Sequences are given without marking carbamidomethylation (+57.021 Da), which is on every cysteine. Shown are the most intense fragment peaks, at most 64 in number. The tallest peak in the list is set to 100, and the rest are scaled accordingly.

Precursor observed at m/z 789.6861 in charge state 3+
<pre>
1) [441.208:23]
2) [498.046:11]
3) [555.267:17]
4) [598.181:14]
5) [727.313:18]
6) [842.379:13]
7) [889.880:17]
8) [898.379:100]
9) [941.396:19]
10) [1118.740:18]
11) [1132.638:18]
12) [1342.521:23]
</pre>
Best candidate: ETLDLPQEVGNDDDVGDGGHER
Est. probability: 60%
Measured neutral mass: 2366.036 Da
Explained peaks:
* 555.267 = y(5)
* 727.313 = y(7)
* 889.880 = y(17)-17^2
* 898.379 = y(17)^2
* 941.396 = y(9)
* 1342.521 = y(13)

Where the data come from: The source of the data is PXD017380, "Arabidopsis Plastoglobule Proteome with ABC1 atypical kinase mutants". Origin (species): Arabidopsis thaliana. Experimental condition: strain: Col-0; time: 2.5 weeks growth; medium: soil, 16 hour photoperiod. The protease used was trypsin. Mass spectrometer: Q Exactive.